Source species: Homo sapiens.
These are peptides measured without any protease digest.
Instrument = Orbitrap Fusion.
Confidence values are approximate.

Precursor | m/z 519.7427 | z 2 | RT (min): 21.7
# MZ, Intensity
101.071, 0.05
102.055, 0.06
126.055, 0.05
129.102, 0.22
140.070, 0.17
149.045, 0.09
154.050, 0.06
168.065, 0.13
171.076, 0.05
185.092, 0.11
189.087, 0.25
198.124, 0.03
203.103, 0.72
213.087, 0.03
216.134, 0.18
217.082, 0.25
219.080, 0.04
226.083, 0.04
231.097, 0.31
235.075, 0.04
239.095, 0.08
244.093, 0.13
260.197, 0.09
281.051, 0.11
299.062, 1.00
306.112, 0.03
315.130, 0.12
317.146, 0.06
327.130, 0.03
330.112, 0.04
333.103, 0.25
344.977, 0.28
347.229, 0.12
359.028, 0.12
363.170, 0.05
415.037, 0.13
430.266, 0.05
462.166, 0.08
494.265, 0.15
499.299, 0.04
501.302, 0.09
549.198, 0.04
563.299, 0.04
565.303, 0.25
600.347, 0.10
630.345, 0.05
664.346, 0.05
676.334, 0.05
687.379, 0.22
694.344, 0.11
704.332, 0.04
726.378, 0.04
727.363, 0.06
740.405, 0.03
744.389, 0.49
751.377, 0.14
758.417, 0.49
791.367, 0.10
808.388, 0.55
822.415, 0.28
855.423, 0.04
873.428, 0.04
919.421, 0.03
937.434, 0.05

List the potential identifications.
TENEAM[+15.9949]SKI (0.99)

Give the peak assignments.
260.197 = y2; 347.229 = y3; 494.265 = y4; 565.303 = y5; 694.344 = y6; 808.388 = y7; 937.434 = y8; 231.097 = b2; 430.266 = y4-CH4SO; 501.302 = y5-CH4SO; 630.345 = y6-CH4SO; 676.334 = y6-H2O; 744.389 = y7-CH4SO; 791.367 = y7-NH3; 873.428 = y8-CH4SO; 919.421 = y8-H2O; 213.087 = b2-H2O; 327.130 = b3-H2O; 203.103 = a2; 317.146 = a3; 306.112 = int. AM[+15.9949]S; 315.130 = int. NEA; 363.170 = int. M[+15.9949]SK; 462.166 = int. NEAM[+15.9949]; 102.055 = Imm-E

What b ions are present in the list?
b2.